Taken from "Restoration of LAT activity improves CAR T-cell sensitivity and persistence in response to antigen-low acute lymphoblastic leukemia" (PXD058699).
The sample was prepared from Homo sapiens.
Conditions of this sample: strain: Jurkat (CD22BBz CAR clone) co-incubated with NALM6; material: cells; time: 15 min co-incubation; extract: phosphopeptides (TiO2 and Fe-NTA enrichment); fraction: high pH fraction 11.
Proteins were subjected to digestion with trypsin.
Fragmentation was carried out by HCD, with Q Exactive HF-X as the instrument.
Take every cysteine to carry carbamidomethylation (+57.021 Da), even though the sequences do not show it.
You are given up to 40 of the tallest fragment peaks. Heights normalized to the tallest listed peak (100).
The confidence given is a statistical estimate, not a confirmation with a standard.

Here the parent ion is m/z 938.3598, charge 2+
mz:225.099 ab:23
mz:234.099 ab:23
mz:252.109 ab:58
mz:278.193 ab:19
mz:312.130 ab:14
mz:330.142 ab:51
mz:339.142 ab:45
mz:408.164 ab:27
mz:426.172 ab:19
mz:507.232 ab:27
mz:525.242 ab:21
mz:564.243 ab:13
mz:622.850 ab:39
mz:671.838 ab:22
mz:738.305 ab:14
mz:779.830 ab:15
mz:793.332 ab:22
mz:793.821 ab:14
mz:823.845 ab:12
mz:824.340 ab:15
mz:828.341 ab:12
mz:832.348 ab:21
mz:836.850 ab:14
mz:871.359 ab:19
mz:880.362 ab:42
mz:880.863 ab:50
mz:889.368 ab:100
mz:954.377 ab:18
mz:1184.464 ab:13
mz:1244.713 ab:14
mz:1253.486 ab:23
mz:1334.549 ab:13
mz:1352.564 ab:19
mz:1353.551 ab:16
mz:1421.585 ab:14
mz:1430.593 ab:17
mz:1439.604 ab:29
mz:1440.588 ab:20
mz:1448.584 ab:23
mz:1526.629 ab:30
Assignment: GGHSSVS[Phospho]TESESSSFHSS [fairly high]
Modified residues: phosphorylation on S7
Chemical formula: C71H107N22O36P
Mass error: +5.0 ppm
Share of listed intensity explained: 65%
Bonds covered: 9 of 17
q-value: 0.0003
Source protein: C-X-C chemokine receptor type 4 (CXCR4, P61073)
Residues: 335-352
Species: Homo sapiens
Assignments: [(225.10, "int. HS"), (234.10, "b3-H2O"), (252.11, "b3"), (312.13, "y3-H2O"), (330.14, "y3"), (339.14, "b4"), (408.16, "b5-H2O"), (426.17, "b5"), (507.23, "b6-H2O"), (525.24, "b6"), (564.24, "y5"), (738.31, "y7"), (793.33, "b16-H3PO4++"), (832.35, "y16-H3PO4++"), (836.85, "b17-H3PO4++"), (889.37, "parent-H3PO4++"), (954.38, "y9"), (1184.46, "y11"), (1253.49, "y12-H3PO4"), (1352.56, "y13-H3PO4"), (1439.60, "y14-H3PO4"), (1448.58, "b15-H3PO4"), (1526.63, "y15-H3PO4")]